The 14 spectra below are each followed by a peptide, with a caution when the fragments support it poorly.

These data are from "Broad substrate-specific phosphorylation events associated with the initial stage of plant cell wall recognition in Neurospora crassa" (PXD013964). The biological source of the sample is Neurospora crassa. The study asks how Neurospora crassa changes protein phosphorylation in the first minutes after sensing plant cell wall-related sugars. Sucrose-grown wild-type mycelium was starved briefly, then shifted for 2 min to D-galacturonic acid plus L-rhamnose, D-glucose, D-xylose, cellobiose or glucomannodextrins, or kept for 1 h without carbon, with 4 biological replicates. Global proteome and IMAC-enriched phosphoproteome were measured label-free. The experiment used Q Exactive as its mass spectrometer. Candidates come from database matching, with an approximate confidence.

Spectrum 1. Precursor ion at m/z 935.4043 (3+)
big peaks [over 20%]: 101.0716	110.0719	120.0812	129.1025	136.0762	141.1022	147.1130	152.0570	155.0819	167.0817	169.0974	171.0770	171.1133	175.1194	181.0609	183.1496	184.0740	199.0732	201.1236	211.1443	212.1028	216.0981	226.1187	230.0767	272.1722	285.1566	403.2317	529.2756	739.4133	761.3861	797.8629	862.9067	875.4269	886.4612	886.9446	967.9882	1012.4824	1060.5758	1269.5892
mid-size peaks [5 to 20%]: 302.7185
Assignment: no confident match

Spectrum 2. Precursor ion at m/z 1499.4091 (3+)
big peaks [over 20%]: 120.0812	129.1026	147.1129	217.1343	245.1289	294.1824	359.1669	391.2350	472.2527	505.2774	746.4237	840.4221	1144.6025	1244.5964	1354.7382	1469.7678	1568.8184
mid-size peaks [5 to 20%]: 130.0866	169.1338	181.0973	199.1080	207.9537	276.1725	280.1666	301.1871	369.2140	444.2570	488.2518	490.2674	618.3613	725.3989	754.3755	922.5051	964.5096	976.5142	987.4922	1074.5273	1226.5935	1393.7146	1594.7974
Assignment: unidentified

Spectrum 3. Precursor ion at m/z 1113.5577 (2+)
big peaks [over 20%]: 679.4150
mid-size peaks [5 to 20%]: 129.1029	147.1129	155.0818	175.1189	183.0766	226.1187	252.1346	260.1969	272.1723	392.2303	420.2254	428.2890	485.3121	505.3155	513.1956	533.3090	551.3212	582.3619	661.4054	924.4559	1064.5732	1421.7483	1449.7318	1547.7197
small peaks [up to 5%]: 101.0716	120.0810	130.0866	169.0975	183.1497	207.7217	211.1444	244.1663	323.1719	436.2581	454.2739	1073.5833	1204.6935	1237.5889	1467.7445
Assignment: no reliable match

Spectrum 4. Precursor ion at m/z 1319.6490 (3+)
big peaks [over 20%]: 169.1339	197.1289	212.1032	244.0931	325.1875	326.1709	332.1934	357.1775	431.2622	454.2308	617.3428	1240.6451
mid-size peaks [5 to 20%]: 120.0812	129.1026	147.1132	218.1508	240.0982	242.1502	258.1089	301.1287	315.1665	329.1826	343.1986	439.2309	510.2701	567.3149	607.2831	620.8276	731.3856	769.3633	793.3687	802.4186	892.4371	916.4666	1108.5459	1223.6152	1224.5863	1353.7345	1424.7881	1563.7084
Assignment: not identified

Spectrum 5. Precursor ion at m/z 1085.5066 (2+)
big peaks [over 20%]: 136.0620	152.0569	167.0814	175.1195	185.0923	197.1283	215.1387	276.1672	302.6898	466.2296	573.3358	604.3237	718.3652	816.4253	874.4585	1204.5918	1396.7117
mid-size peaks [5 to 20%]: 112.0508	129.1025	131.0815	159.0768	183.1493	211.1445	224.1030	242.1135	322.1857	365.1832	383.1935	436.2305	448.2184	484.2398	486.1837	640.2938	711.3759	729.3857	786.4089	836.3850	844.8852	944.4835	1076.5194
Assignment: unknown

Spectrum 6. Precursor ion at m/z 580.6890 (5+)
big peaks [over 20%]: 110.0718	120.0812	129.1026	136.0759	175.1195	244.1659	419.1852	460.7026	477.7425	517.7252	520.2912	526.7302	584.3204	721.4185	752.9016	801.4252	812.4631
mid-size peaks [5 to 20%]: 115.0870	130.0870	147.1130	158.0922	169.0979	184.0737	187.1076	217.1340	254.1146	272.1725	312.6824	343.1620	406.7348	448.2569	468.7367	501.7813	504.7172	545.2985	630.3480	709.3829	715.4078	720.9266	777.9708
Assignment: no confident match

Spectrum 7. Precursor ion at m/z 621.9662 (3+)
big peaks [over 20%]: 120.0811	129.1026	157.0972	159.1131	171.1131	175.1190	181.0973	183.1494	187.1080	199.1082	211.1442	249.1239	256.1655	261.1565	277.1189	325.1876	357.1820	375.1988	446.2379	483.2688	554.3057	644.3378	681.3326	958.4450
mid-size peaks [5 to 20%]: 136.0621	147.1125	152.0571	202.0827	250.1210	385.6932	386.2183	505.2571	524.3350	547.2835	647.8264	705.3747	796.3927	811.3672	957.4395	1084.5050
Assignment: VGVPTPINSSTS(ph)PTANGGK (likely); or VGVPTPINSS(ph)TSPTANGGK (long shot)
The doubt is over which residue is modified.
Peak assignments, taking the likeliest candidate: 129.1026 = a2; 147.1125 = y1; 157.0972 = b2; 187.1080 = y2-NH3; 256.1655 = b3; 261.1565 = y3; 325.1876 = int(PIN); 357.1820 = y8-H3PO4(2+); 375.1988 = y4; 446.2379 = y5; 547.2835 = y6; 644.3378 = y7

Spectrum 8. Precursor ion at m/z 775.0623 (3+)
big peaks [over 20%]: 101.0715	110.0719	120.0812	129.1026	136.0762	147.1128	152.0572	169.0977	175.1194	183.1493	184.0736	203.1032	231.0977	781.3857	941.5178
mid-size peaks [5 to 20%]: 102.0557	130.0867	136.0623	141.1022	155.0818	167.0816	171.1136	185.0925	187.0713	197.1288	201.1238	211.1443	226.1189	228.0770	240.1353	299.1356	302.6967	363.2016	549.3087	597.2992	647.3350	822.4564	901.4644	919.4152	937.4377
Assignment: no confident match

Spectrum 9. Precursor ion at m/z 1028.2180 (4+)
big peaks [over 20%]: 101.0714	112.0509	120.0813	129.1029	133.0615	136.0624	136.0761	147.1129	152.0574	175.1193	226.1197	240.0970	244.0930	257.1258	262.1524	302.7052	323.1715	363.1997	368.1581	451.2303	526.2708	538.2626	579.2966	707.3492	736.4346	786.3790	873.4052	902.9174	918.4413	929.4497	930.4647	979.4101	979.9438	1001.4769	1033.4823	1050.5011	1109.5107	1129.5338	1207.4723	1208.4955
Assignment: not identified

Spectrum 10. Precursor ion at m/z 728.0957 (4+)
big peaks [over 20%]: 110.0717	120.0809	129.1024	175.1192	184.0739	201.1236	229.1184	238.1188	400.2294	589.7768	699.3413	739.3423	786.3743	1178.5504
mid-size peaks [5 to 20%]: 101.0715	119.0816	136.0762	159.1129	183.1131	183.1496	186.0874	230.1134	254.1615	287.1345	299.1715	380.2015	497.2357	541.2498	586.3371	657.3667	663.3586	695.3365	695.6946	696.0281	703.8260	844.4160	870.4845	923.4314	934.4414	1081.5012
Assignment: unidentified

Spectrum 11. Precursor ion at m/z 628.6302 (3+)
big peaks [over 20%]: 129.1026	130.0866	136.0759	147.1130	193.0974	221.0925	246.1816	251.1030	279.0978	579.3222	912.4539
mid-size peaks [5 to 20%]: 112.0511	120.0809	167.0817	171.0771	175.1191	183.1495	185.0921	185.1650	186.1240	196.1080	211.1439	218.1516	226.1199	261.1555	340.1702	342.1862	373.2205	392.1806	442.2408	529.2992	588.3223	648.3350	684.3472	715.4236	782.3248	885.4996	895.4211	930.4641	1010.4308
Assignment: DYLVPSVEERS(ph)PDVAK (very likely); or DYLVPS(ph)VEERSPDVAK (long shot)
The doubt is over which residue is modified.
Peak assignments, taking the likeliest candidate: 129.1026 = y1-H2O; 130.0866 = y1-NH3; 136.0759 = immonium Y; 147.1130 = y1; 218.1516 = y2; 251.1030 = a2; 279.0978 = b2; 392.1806 = b3; 442.2408 = y8-H3PO4(2+); 529.2992 = y5; 648.3350 = y12-H3PO4(2+)

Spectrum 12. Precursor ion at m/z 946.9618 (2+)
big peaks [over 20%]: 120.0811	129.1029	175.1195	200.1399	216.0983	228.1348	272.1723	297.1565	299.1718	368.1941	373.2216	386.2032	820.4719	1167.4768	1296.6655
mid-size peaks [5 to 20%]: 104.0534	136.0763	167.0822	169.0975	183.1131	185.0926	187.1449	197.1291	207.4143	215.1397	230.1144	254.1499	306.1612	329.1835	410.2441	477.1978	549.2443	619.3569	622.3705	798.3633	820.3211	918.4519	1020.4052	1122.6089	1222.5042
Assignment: NLASLPSYEPTPIAS(ph)PR (very likely)
Peak assignments: 136.0763 = immonium Y; 167.0822 = int(PS-H2O); 175.1195 = y1; 185.0926 = int(PS); 200.1399 = a2; 228.1348 = b2; 272.1723 = y2; 299.1718 = b3; 368.1941 = b4-H2O; 386.2032 = b4; 477.1978 = int(PSYE); 622.3705 = y6-H3PO4; 820.4719 = y8-H3PO4; 918.4519 = y8; 1296.6655 = y12-H3PO4

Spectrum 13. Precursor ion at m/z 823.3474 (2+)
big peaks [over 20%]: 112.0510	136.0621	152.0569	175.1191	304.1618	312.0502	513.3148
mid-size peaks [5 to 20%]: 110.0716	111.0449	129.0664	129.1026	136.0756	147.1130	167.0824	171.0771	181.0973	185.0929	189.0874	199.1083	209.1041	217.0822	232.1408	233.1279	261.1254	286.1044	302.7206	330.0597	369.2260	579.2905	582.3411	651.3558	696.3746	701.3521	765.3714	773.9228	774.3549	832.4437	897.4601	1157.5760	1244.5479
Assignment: TDSSPYSNNS(ph)PALGR (near certain)
Peak assignments: 136.0756 = immonium Y; 175.1191 = y1; 189.0874 = a2; 217.0822 = b2; 232.1408 = y2; 286.1044 = b3-H2O; 513.3148 = y5; 579.2905 = y11-H3PO4(2+); 582.3411 = y6-H3PO4; 696.3746 = y7-H3PO4; 774.3549 = p-H3PO4(2+); 897.4601 = y9-H3PO4; 1157.5760 = y11-H3PO4

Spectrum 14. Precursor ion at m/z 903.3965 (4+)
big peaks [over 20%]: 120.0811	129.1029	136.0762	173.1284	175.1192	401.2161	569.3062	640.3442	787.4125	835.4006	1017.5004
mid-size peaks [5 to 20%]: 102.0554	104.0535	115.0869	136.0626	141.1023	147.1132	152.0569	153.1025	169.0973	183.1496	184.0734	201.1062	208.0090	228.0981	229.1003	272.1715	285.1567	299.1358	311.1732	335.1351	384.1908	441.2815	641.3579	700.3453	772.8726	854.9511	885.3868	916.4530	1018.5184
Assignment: no peptide assigned